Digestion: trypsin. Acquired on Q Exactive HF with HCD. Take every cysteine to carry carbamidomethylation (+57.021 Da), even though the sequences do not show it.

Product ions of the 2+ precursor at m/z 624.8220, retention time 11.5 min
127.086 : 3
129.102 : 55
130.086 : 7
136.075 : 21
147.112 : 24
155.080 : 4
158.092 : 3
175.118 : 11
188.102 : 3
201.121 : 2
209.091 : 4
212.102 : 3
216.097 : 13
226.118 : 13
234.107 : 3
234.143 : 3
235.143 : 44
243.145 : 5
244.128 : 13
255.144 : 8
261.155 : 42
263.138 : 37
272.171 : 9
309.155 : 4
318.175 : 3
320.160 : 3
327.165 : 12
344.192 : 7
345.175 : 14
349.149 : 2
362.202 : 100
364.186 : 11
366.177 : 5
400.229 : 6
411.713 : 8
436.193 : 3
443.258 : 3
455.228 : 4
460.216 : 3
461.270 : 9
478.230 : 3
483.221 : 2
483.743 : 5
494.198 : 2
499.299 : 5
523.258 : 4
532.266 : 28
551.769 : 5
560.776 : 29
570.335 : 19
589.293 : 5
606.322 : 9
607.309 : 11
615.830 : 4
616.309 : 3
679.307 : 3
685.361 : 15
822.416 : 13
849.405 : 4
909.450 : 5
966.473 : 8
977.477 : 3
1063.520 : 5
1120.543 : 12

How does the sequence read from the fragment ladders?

The precursor m/z of 624.8220 at charge 2+ translates to a neutral mass of 1247.629 Da.

Start at 19.018 (water plus a proton) and follow the y series from the C-terminus:
y1 175.118: +156.100 = R
y2 272.171: +97.053 = P
y3 400.229: +128.058 = Q
y4 499.299: +99.070 = V
y5 570.335: +71.036 = A
y6 685.361: +115.026 = D
y7 822.416: +137.055 = H
y8 909.450: +87.034 = S
y9 966.473: +57.023 = G
y10 1063.520: +97.047 = P
y11 1120.543: +57.023 = G
From the end of the y ladder to the whole peptide (MH+): 128.09 = K

b ladder, starting at 1.007 for a proton, read from the N-terminus:
b 679.307: +678.300 = residues left unassigned
b 977.477: +298.170 = residues left unassigned
Remaining mass between the last b ion and MH+ - H2O: 253.15 = a gap that fits P + R (order open)

The peptide KGPGSHDAVQPR is the match, with a theoretical mass of 1247.637 Da.

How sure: 99%
Interpreted peaks: 175.12 = y1 | 272.17 = y2 | 400.23 = y3 | 499.30 = y4 | 570.34 = y5 | 685.36 = y6 | 822.42 = y7 | 411.71 = y7^2+ | 909.45 = y8 | 455.23 = y8^2+ | 966.47 = y9 | 483.74 = y9^2+ | 1063.52 = y10 | 532.27 = y10^2+ | 1120.54 = y11 | 560.78 = y11^2+ | 679.31 = b7 | 977.48 = b10 | 158.09 = y1-17 | 255.14 = y2-17 | 523.26 = y10-18^2+ | 551.77 = y11-18^2+ | 616.31 = parent-17^2+ | 212.10 = int. GPG | 494.20 = int. PGSHD